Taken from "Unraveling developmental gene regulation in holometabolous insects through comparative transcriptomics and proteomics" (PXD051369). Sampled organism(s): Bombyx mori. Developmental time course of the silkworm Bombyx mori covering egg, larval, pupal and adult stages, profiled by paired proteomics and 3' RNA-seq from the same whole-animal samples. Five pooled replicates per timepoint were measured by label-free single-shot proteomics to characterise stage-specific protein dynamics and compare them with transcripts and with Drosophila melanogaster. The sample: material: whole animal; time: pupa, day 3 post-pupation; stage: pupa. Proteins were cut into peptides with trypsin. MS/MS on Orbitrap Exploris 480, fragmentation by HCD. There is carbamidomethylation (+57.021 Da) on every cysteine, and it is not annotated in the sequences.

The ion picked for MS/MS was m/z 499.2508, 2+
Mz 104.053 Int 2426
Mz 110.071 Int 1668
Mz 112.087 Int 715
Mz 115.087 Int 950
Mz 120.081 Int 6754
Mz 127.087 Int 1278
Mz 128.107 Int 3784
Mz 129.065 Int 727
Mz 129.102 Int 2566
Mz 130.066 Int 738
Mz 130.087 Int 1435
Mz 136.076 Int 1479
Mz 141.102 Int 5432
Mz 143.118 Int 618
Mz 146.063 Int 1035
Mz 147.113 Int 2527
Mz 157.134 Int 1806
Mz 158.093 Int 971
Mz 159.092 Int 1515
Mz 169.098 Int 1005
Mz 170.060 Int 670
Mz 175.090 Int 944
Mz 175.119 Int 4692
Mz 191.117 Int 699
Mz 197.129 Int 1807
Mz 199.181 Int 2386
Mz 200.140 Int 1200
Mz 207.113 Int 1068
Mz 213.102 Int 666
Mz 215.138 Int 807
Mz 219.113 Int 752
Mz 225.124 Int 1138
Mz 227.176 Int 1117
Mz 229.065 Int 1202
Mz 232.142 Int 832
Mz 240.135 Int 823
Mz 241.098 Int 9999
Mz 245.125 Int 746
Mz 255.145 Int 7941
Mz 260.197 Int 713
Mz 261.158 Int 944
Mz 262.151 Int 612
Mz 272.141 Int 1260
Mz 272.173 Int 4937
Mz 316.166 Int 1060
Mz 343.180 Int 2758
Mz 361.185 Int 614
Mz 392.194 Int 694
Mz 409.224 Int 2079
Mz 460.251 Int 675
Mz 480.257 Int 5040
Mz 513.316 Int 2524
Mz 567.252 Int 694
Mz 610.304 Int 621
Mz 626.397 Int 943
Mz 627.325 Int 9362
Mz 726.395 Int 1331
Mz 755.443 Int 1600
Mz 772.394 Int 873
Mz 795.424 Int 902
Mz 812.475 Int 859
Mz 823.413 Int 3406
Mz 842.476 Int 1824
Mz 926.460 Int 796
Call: AMS(-18.01)VFAFSR, 0.90
Modifications: dehydration on S3
Calculated monoisotopic mass: 996.4851 Da
Mass error: +1.9 ppm
Backbone bonds with an ion: 8 of 8
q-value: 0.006
Protein match: Transferrin (692564, O97158)
Residues: 386-394
Species: Bombyx mori
Stretches of unproven order: none
Peak assignments:
Mz 104.053 Int 2426 "M immonium"
Mz 110.071 Int 1668 "n/a"
Mz 112.087 Int 715 "R-NH3 immonium"
Mz 115.087 Int 950 "n/a"
Mz 120.081 Int 6754 "F immonium"
Mz 127.087 Int 1278 "n/a"
Mz 128.107 Int 3784 "n/a"
Mz 129.065 Int 727 "n/a"
Mz 129.102 Int 2566 "n/a"
Mz 130.066 Int 738 "n/a"
Mz 130.087 Int 1435 "n/a"
Mz 136.076 Int 1479 "n/a"
Mz 141.102 Int 5432 "n/a"
Mz 143.118 Int 618 "n/a"
Mz 146.063 Int 1035 "n/a"
Mz 147.113 Int 2527 "n/a"
Mz 157.134 Int 1806 "n/a"
Mz 158.093 Int 971 "y1-NH3+"
Mz 159.092 Int 1515 "n/a"
Mz 169.098 Int 1005 "n/a"
Mz 170.060 Int 670 "n/a"
Mz 175.090 Int 944 "a2+"
Mz 175.119 Int 4692 "y1+"
Mz 191.117 Int 699 "n/a"
Mz 197.129 Int 1807 "n/a"
Mz 199.181 Int 2386 "n/a"
Mz 200.140 Int 1200 "n/a"
Mz 207.113 Int 1068 "n/a"
Mz 213.102 Int 666 "n/a"
Mz 215.138 Int 807 "n/a"
Mz 219.113 Int 752 "n/a"
Mz 225.124 Int 1138 "n/a"
Mz 227.176 Int 1117 "n/a"
Mz 229.065 Int 1202 "n/a"
Mz 232.142 Int 832 "n/a"
Mz 240.135 Int 823 "n/a"
Mz 241.098 Int 9999 "n/a"
Mz 245.125 Int 746 "y2-NH3+"
Mz 255.145 Int 7941 "n/a"
Mz 260.197 Int 713 "n/a"
Mz 261.158 Int 944 "n/a"
Mz 262.151 Int 612 "y2+"
Mz 272.141 Int 1260 "n/a"
Mz 272.173 Int 4937 "n/a"
Mz 316.166 Int 1060 "internal-S(-18.01)VF"
Mz 343.180 Int 2758 "n/a"
Mz 361.185 Int 614 "n/a"
Mz 392.194 Int 694 "y3-NH3+"
Mz 409.224 Int 2079 "y3+"
Mz 460.251 Int 675 "n/a"
Mz 480.257 Int 5040 "y4+"
Mz 513.316 Int 2524 "n/a"
Mz 567.252 Int 694 "n/a"
Mz 610.304 Int 621 "y5-NH3+"
Mz 626.397 Int 943 "n/a"
Mz 627.325 Int 9362 "y5+"
Mz 726.395 Int 1331 "y6+"
Mz 755.443 Int 1600 "n/a"
Mz 772.394 Int 873 "n/a"
Mz 795.424 Int 902 "y7+"
Mz 812.475 Int 859 "n/a"
Mz 823.413 Int 3406 "n/a"
Mz 842.476 Int 1824 "n/a"
Mz 926.460 Int 796 "y8+"